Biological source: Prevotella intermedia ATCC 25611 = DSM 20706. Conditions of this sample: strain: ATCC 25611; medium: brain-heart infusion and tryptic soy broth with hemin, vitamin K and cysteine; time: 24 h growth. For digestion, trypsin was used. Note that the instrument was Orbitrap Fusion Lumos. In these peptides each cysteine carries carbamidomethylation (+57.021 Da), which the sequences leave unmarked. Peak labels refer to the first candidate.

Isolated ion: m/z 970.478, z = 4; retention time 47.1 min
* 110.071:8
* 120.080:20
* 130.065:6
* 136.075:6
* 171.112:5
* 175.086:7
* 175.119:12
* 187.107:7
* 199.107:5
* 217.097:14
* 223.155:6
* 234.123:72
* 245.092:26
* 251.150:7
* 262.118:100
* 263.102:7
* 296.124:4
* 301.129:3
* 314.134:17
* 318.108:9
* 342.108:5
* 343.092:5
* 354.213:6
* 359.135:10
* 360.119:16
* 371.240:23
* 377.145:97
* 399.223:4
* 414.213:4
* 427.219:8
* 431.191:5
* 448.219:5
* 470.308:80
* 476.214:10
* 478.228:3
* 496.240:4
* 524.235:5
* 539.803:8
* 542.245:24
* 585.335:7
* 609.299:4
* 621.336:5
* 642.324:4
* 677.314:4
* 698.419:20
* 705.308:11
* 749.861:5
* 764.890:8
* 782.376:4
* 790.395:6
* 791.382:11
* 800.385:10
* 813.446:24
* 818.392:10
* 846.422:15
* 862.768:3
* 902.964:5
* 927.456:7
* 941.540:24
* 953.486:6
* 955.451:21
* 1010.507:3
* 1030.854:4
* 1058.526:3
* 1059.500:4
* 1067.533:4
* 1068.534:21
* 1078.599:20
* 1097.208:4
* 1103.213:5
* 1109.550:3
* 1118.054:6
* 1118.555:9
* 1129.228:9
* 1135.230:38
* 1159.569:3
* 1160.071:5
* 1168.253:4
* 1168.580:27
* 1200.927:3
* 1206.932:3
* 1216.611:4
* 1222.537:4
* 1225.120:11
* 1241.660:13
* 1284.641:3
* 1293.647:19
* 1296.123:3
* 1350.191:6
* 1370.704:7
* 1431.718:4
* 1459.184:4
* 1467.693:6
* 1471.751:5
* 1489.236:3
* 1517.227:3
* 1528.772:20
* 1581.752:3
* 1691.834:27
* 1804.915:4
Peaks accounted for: {"262.118": "b2", "377.145": "b3", "470.308": "y4", "234.123": "a2", "1135.230": "y29^3", "1168.580": "y20^2", "1691.834": "y14", "245.092": "b2-NH3", "813.446": "y7", "542.245": "int PTDLD", "941.540": "y8", "371.240": "y3", "120.080": "imm(F)", "1078.599": "y9", "1528.772": "y13", "698.419": "y6", "1293.647": "y22^2", "314.134": "int PTD", "360.119": "b3-NH3", "846.422": "y14^2", "1241.660": "y10", "175.119": "y1", "1225.120": "y21^2", "705.308": "int PTDLDY", "476.214": "b4", "359.135": "b3-H2O", "1118.555": "y19^2 isotope", "539.803": "y9^2", "764.890": "y13^2", "110.071": "imm(H)", "427.219": "int PTDL", "1370.704": "y11", "585.335": "y5", "263.102": "int FD", "251.150": "int LH", "136.075": "imm(Y)", "1350.191": "y23^2", "953.486": "y16^2", "1118.054": "y19^2", "354.213": "y3-NH3", "223.155": "int LH-CO", "448.219": "a4", "431.191": "int TTNN", "171.112": "int PT-CO", "621.336": "y10^2", "1160.071": "y20-NH3^2", "1471.751": "y12", "199.107": "int PT", "902.964": "y15^2", "1804.915": "y15", "1067.533": "y18^2", "296.124": "int PTD-H2O", "1216.611": "y21-NH3^2", "1030.854": "y26^3", "414.213": "int YLH", "1168.253": "y30^3", "1431.718": "y24^2", "1109.550": "y19-NH3^2", "1489.236": "y25^2", "301.129": "int YH", "1010.507": "y17^2", "862.768": "y22^3", "1284.641": "y22-H2O^2", "1159.569": "y20-H2O^2", "1058.526": "y18-H2O^2"}
Peptide candidates:
  NFDVPTDLDYLHITTNNTIYGTEYHKDLDVPVR	99%
PTMs: none | Bonds covered: 28 of 32 | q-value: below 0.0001 | Taxon: Prevotella intermedia | Observed mass: 3877.883 Da | Stretches of unproven order: N1-F2, P5-D7, P31-V32